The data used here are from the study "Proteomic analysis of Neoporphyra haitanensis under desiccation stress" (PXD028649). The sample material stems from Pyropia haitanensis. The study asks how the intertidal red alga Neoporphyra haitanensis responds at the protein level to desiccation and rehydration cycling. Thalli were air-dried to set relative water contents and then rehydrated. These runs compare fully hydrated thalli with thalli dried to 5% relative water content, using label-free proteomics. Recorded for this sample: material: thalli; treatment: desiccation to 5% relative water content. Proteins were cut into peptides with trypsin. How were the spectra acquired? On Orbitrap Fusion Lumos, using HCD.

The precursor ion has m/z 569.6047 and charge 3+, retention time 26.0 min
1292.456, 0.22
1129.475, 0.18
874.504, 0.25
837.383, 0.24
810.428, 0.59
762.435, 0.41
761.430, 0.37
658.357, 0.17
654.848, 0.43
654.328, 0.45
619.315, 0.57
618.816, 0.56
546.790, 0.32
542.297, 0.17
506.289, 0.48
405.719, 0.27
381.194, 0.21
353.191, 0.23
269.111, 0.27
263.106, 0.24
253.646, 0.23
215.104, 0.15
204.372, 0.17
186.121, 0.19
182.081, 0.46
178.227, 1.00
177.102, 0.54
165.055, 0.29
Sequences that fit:
1. ATAHPFRPTAADAMSY	0.90
Mods: none; Elemental formula: C75H111N21O23S; Monoisotopic mass: 1705.7882 Da; Precursor mass error: +2.4 ppm; Bonds covered: 5 of 15; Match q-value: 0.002; Protein match: Uncharacterized protein (I4F81_012801, A0ACC3CK76)
Ions assigned:
1292.456, 0.22 = ?
1129.475, 0.18 = ?
874.504, 0.25 = ?
837.383, 0.24 = ?
810.428, 0.59 = ?
762.435, 0.41 = ?
761.430, 0.37 = ?
658.357, 0.17 = ?
654.848, 0.43 = ?
654.328, 0.45 = b13++
619.315, 0.57 = b12++ 13C
618.816, 0.56 = b12++
546.790, 0.32 = ?
542.297, 0.17 = ?
506.289, 0.48 = ?
405.719, 0.27 = ?
381.194, 0.21 = b4
353.191, 0.23 = a4
269.111, 0.27 = y2
263.106, 0.24 = ?
253.646, 0.23 = ?
215.104, 0.15 = ?
204.372, 0.17 = ?
186.121, 0.19 = ?
182.081, 0.46 = y1
178.227, 1.00 = ?
177.102, 0.54 = ?
165.055, 0.29 = ?